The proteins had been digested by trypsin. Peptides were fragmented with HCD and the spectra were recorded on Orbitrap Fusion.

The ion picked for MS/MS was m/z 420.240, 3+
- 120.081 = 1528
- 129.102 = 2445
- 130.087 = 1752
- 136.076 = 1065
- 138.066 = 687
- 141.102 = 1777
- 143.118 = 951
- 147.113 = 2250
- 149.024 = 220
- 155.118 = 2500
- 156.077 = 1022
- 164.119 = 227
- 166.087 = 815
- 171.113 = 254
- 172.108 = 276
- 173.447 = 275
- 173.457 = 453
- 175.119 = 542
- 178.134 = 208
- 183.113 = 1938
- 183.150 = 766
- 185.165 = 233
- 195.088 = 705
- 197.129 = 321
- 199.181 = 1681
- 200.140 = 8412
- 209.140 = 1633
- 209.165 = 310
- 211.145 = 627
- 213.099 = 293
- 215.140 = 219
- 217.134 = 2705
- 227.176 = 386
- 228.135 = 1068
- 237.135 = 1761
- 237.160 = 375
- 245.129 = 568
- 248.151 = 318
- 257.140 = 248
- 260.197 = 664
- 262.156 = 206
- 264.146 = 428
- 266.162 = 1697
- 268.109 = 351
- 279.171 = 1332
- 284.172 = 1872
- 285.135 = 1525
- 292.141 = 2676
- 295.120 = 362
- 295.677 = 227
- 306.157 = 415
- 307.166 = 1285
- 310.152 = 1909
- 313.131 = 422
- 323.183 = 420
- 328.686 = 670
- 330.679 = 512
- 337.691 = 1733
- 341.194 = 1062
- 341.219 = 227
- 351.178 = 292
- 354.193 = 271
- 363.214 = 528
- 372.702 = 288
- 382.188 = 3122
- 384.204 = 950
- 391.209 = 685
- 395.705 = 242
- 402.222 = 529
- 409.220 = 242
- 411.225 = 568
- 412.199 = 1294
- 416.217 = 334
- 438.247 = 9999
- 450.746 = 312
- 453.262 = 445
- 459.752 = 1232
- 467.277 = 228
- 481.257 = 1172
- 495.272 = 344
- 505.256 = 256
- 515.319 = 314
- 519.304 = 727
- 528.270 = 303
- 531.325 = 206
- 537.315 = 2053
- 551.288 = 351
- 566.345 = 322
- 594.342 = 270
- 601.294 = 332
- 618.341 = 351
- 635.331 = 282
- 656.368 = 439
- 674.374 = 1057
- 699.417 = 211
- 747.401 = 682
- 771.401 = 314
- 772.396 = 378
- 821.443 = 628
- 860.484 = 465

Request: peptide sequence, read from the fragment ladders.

Taking the precursor at m/z 420.240 with its charge of 3+, we get a neutral mass of 1257.698 Da.

The y series is read from the C-terminus and starts from water plus a proton (19.018):
y1 147.113: +128.095 = K
y2 284.172: +137.059 = H
y3 341.194: +57.022 = G
y4 438.247: +97.053 = P
y5 537.315: +99.068 = V
y6 674.374: +137.059 = H
y7 821.443: +147.069 = F
From the final y ion to the full peptide (MH+): 437.26 = a gap of unknown composition

Reading from the N-terminal end, the b series starts at a proton (1.007):
b2 228.135: +227.128 = a gap that fits A + R, or L/I + N, or Q + V (order open)
b3 341.219: +113.084 = L/I

From b 341.219, y 821.443 and the neutral mass: 97.05 = P

These singly charged ions give only part of the sequence: {227.128}LPFHVPGHK. Mass does not tell L from I, so L stands for either.

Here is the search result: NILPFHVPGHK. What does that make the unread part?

227.128: NI, 227.127 by calculation
The whole peptide comes to 1257.698 Da, against 1257.698 measured.

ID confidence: 0.99
Labelled peaks: imm(F) at 120.08 | y1-H2O at 129.10 | y1-NH3 at 130.09 | y1 at 147.11 | a2 at 200.14 | b2 at 228.14 | y2-H2O at 266.16 | y2 at 284.17 | int. PGH at 292.14 | y3-H2O at 323.18 | y6(2+) at 337.69 | y3 at 341.19 | b3 at 341.22 | int. PFH at 382.19 | int. FHV at 384.20 | int. HVPG at 391.21 | y7(2+) at 411.23 | y4 at 438.25 | y8(2+) at 459.75 | int. PFHV at 481.26 | int. LPFH at 495.27 | y5 at 537.32 | int. PFHVPG at 635.33 | y6 at 674.37 | y7 at 821.44